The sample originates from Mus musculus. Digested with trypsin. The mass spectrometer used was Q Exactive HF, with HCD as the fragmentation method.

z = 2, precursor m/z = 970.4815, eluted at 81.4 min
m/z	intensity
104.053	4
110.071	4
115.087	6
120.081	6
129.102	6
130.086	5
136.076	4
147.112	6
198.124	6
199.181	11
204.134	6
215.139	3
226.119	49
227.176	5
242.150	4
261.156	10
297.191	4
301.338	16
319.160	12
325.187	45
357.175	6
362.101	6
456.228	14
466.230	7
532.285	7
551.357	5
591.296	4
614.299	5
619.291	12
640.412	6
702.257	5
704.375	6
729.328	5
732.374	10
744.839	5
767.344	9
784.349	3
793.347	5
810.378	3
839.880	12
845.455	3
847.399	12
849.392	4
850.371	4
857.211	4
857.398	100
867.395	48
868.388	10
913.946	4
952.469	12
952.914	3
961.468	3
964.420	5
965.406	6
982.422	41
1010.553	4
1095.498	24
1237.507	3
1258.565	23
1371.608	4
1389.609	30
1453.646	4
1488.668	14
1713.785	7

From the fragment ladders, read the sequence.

The precursor at m/z 970.4815 with charge 2+ has a neutral mass of 1938.948 Da.

The y-ion series, read from the C-terminus, with a start of 19.018 (water plus a proton):
y1 147.112: +128.094 = K
y2 261.156: +114.044 = N
y4 532.285: +271.129 = perhaps D + R (order unknown)
y6 810.378: +278.093 = perhaps D + Y, or F + M, or M + M(+15.99) (order unknown)
y7 867.395: +57.017 = G
y8 982.422: +115.027 = D
y9 1095.498: +113.076 = L/I
y10 1258.565: +163.067 = Y
y11 1389.609: +131.044 = M
y12 1488.668: +99.059 = V
y14 1713.785: +225.117 = perhaps P + Q (order unknown)
Gap from the last y ion to MH+: 226.17 = perhaps L/I + L/I

The b ions, taken from the N-terminus, build up from a proton (1.007):
b2 227.176: +226.169 = perhaps L/I + L/I
b? 551.357: +324.181 = a gap of unknown composition
b? 845.455: +294.098 = perhaps F + M(+15.99), or M + Y (order unknown)

That gives [226.169 Da][225.117 Da]VMYLDG[278.093 Da][271.129 Da]NK; these steps do not settle the rest. I and L are not distinguished.

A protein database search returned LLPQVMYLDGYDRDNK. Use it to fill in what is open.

Gap 226.169 -> LL (226.168)
Gap 225.117 -> PQ (225.111)
Gap 278.093 -> YD (278.090)
Gap 271.129 -> RD (271.128)
Calculated mass 1938.951 Da; observed 1938.948 Da.

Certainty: firm, 99%
Fragment matches: y1 147.112, y2 261.156, y4 532.285, y6 810.378, y7 867.395, y8 982.422, y9 1095.498, y10 1258.565, y11 1389.609, y12 1488.668, y12^2 744.839, y14 1713.785, y14^2 857.398, y15^2 913.946, b2 227.176, b5 551.357, b7 845.455, y1-H2O 129.102, y1-NH3 130.086, y6-NH3 793.347, y7-H2O 849.392, y7-NH3 850.371, y8-H2O 964.420, y8-NH3 965.406, y11-H2O 1371.608, a2 199.181, parent-H2O^2 961.468, internal PQ-CO 198.124, internal PQ 226.119, internal PQV 325.187, internal PQVM 456.228, internal PQVMY 619.291, internal PQVMYL 732.374, M immonium 104.053, Y immonium 136.076